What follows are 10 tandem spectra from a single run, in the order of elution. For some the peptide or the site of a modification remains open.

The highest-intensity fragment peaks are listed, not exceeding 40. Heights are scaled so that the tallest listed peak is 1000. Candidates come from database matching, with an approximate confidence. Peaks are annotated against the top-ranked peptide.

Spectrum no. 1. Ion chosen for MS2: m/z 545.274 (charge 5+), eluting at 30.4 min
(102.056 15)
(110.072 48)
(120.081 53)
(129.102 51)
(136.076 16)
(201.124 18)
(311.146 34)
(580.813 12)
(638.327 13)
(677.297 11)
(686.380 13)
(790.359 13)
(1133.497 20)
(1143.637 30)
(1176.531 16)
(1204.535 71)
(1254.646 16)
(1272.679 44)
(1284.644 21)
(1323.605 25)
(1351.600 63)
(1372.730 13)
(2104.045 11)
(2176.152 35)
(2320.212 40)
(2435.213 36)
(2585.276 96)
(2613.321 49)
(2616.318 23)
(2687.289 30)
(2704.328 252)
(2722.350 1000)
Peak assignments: y9 at 1143.637, y10 at 1272.679, y11++ at 686.380, y19 at 2320.212, y20 at 2435.213, b10 at 1133.497, b11 at 1204.535, b12 at 1351.600, b14++ at 790.359, a12 at 1323.605, p at 2722.350, Imm-E at 102.056, Imm-H at 110.072, Imm-F at 120.081
Leading candidate: ATDDRREGMTAFVEKRKANFKDH
Conf.: 90%
Alternatives: nothing close

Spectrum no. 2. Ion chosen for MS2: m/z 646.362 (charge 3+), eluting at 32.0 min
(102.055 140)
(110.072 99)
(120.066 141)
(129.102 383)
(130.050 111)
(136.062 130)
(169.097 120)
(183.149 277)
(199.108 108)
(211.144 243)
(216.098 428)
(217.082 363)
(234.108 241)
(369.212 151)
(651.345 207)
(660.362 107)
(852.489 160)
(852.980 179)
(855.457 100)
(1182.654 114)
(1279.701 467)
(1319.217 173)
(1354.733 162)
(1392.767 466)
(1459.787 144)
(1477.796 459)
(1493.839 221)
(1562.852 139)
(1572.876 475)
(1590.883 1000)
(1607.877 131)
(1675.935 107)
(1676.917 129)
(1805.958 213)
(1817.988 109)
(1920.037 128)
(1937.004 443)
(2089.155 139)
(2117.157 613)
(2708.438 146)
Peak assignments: b11 at 1279.701, b13 at 1477.796, b14 at 1590.883, b16 at 1805.958, y12-H2O at 1354.733, b13-H2O at 1459.787, b14-H2O at 1572.876, Imm-E at 102.055
Leading candidate: PPKKNQDKTEIPTINTI
Conf.: 90%
Alternatives: nothing close

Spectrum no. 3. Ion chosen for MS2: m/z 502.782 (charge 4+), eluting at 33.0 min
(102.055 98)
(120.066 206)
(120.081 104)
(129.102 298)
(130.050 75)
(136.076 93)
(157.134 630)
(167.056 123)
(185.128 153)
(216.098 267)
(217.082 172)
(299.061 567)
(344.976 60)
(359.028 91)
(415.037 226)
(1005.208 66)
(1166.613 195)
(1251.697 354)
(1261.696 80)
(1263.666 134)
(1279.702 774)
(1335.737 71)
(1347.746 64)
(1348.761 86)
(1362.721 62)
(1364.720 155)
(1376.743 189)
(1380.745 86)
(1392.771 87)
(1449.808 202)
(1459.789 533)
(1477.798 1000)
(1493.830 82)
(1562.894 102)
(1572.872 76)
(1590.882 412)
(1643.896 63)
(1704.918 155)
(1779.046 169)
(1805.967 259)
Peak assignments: b10 at 1166.613, b11 at 1279.702, b12 at 1376.743, b13 at 1477.798, b14 at 1590.882, b15 at 1704.918, b16 at 1805.967, y2-H2O at 185.128, b11-H2O at 1261.696, b13-H2O at 1459.789, b14-H2O at 1572.872, a11 at 1251.697, a12 at 1348.761, a13 at 1449.808, a14 at 1562.894, internal NT at 216.098, Imm-E at 102.055
Leading candidate: PPKKNQDKTEIPTINTIA
Conf.: 90%
Alternatives: nothing close

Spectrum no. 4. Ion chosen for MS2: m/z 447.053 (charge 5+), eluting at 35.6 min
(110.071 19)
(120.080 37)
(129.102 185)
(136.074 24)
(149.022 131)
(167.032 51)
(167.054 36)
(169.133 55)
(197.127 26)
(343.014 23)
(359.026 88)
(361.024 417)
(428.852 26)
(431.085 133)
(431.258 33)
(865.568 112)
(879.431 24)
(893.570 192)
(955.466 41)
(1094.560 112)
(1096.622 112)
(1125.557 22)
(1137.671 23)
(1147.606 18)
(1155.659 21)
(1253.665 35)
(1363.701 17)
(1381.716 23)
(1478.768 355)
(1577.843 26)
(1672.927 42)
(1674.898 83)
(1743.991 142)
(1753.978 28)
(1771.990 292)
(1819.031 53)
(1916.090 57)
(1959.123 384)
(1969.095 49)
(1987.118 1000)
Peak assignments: y10 at 1137.671, b9 at 1094.560, b15 at 1819.031, b16 at 1916.090, b17 at 1987.118, b17-H2O at 1969.095, a17 at 1959.123, Imm-F at 120.080
Leading candidate: SKVTC(+57.02)KKFDLRVSIRPAPE
Conf.: 60%
Alternatives: none of these (confidence 40%)

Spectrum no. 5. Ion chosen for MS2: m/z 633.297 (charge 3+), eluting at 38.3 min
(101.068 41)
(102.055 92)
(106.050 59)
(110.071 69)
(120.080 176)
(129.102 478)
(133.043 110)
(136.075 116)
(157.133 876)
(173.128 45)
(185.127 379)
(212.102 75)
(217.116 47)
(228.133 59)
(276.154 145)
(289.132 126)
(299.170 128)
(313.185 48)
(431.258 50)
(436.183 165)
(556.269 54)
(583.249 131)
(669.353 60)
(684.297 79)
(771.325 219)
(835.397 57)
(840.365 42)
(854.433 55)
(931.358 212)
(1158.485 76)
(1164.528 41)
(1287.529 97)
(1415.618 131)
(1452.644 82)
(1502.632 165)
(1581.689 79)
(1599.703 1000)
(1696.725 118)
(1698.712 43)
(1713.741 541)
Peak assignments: y2 at 276.154, y3 at 436.183, y4 at 583.249, y5 at 684.297, y6 at 771.325, y7 at 931.358, y9 at 1158.485, y10 at 1287.529, y11 at 1415.618, y13 at 1599.703, y14 at 1713.741, b2 at 185.127, b3 at 299.170, b8 at 854.433, y13-H2O at 1581.689, y14-NH3 at 1696.725, a2 at 157.133, internal NP at 212.102, internal IN at 228.133, internal C(+57.02)K at 289.132, internal PSK at 313.185, internal PSKEN at 556.269, internal PSKENL at 669.353, Imm-E at 102.055, Imm-F at 120.080, Imm-C(cam) at 133.043
Leading candidate: AINPSKENLC(+57.02)STFC(+57.02)KE
Conf.: 99%
Alternatives: nothing close

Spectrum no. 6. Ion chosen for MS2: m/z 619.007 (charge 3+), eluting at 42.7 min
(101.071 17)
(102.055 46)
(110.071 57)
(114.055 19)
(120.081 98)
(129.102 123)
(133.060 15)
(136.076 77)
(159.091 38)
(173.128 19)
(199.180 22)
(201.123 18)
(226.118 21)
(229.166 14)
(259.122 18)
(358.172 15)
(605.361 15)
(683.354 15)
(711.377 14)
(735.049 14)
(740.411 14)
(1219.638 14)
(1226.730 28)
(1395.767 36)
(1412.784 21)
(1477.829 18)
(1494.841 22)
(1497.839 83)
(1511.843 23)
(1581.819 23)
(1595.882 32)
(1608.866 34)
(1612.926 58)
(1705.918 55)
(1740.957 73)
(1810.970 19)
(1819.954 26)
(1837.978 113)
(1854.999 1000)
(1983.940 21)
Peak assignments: y1 at 133.060, y3 at 358.172, y10 at 1226.730, y12 at 1412.784, y13 at 1511.843, y14 at 1612.926, b1 at 114.055, b13 at 1497.839, y10-NH3++ at 605.361, y12-NH3 at 1395.767, y13-NH3 at 1494.841, y14-NH3 at 1595.882, b13-H2O++ at 740.411, b15-NH3 at 1705.918, p at 1854.999, Imm-Q at 101.071, Imm-E at 102.055
Leading candidate: (+42.01)-AETVADTRRLITKPQN
Conf.: 90%
Alternatives: nothing close

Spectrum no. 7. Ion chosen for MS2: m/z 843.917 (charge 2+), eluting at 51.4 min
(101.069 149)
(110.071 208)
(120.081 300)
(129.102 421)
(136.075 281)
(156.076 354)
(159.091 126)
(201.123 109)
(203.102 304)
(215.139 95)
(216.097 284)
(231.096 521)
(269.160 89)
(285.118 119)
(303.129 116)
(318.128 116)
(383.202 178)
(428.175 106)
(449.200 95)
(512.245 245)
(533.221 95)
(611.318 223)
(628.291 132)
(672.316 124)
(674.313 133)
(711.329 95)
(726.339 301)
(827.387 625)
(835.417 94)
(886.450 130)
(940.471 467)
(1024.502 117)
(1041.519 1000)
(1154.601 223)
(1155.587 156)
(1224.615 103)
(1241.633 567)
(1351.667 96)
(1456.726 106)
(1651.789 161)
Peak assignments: y1 at 156.076, y2 at 269.160, y3 at 383.202, y4 at 512.245, y5 at 611.318, y6 at 726.339, y7 at 827.387, y8 at 940.471, y9 at 1041.519, y10 at 1154.601, y11 at 1241.633, y13 at 1456.726, b2 at 231.096, b3 at 318.128, b5 at 533.221, y11-NH3 at 1224.615, b4-H2O at 428.175, b6-H2O at 628.291, a2 at 203.102, internal SL at 201.123, internal LT at 215.139, internal SQ at 216.097, internal SQS-H2O at 285.118, internal SQS at 303.129, Imm-Q at 101.069, Imm-H at 110.071
Leading candidate: TESQSLTLTDVENLH
Conf.: 99%
Alternatives: nothing close

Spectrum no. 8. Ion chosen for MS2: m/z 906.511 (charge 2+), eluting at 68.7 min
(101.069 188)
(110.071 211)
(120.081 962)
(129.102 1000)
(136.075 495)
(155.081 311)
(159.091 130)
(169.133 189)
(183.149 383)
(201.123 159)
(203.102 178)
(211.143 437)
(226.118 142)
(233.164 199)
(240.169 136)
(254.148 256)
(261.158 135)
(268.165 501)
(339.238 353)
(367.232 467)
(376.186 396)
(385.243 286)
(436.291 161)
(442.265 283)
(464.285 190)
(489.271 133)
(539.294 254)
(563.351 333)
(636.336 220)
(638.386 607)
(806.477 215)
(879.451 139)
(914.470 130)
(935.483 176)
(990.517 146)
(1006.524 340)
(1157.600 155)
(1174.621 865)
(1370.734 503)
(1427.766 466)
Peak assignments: y4 at 385.243, y5 at 442.265, y7 at 638.386, y9 at 806.477, b2 at 261.158, b3 at 376.186, b4 at 489.271, b5 at 636.336, b8 at 935.483, b9 at 1006.524, b11 at 1174.621, b13 at 1370.734, b14 at 1427.766, y4-H2O at 367.232, b11-NH3 at 1157.600, a2 at 233.164, internal GP at 155.081, internal PL-CO at 183.149, internal PL at 211.143, internal PVG at 254.148, internal APV at 268.165, internal PVGPL at 464.285, internal PVGPLV at 563.351, Imm-F at 120.081
Leading candidate: FLDLFKGNAPAPVGPLVG
Conf.: 99%
Alternatives: nothing close

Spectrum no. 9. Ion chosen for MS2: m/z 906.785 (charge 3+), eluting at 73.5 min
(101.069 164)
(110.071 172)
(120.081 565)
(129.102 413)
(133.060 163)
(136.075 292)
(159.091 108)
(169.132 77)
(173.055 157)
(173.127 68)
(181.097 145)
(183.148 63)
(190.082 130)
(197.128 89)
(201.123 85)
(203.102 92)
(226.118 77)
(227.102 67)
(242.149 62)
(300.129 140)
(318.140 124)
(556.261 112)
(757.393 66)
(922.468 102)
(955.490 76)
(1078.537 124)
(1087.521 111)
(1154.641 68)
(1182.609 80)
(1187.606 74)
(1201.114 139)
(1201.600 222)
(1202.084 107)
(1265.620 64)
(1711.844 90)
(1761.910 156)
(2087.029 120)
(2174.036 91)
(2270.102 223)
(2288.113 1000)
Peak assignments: y1 at 133.060, y2 at 190.082, y3 at 318.140, b5 at 556.261, b9 at 955.490, b18 at 2087.029, b19 at 2174.036, b19++ at 1087.521, b20 at 2288.113, b21++ at 1201.114, y2-NH3 at 173.055, y3-H2O at 300.129, b19-H2O++ at 1078.537, b20-H2O at 2270.102, internal LS-CO at 173.127, internal LS at 201.123, internal IQ at 242.149, Imm-Q at 101.069, Imm-H at 110.071, Imm-Y at 136.075
Leading candidate: PSELEKALSNLIDVYHNYSNIQGN
Conf.: 90%
Alternatives: nothing close

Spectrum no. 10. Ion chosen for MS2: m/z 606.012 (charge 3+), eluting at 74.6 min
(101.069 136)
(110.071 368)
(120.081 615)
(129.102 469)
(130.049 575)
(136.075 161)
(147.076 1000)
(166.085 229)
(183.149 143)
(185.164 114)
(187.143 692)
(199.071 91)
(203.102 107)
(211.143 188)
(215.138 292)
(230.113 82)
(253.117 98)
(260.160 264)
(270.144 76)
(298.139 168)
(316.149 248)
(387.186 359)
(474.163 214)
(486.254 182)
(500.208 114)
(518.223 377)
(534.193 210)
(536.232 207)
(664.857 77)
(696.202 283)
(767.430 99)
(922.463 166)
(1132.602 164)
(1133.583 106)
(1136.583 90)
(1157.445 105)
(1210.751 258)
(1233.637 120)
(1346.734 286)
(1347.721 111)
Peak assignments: y1 at 147.076, y2 at 260.160, b2 at 215.138, b10 at 1136.583, b11 at 1233.637, b12 at 1346.734, y1-NH3 at 130.049, b12-H2O++ at 664.857, a2 at 187.143, internal TDV-H2O at 298.139, internal TDV at 316.149, Imm-H at 110.071
Leading candidate: TLTDVENLHLPLPLLQ
Conf.: 90%
Alternatives: nothing close

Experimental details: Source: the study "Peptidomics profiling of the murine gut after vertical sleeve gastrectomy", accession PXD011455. The sample comes from Mus musculus. Conditions of this sample: extract: 80% acetonitrile supernatant, HLB solid phase extraction, reduced and alkylated peptides. Measurement was carried out with no protease digestion. The experiment used Q Exactive as its mass spectrometer.